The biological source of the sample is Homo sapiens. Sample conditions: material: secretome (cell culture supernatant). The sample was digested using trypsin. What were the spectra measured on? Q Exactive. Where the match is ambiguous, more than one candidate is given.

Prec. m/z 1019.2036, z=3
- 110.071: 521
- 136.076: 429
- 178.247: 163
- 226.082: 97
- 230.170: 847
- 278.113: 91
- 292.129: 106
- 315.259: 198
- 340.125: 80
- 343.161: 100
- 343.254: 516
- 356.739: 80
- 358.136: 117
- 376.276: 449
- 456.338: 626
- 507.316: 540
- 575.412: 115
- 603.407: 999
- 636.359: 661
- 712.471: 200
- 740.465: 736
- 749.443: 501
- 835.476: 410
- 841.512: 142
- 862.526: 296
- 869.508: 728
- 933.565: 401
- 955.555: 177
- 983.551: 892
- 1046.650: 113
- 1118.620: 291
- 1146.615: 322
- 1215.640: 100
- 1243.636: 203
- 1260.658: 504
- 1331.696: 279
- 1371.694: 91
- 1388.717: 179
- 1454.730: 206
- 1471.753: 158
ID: [TMT6plex]-IIFHENYNAGTYQNDIALIEMK[TMT6plex]
Certainty: confident, 99%
Other contenders: n/a
Elemental formula: C133[13C]8H217N31[15N]2O40S; Theoretical neutral mass: 3054.5890 Da; Protein match: Complement factor I (CFI, P05156); Protein positions: 415-436; Taxon: Homo sapiens; Observed mass: 3054.589 Da; Order not shown by the fragments: T11-D15
Fragment annotation:
603.41,b3
983.55,b6
230.17,cleaved tag
740.47,b4
869.51,b5
636.36,y3
456.34,b2
507.32,y2
110.07,imm. H
343.25,b1
1260.66,b8
749.44,y4
376.28,y1
136.08,imm. Y
933.57,y6
1146.62,b7
862.53,y5
1118.62,a7
1331.70,b9
1243.64,b8-17
712.47,a4
315.26,a1
1388.72,b10
955.56,a6
1471.75,b11-18
841.51,a5
358.14,int. QND
575.41,a3
1046.65,y7
292.13,int. YQ
343.16,int. NDI
278.11,int. NY
1371.69,b10-17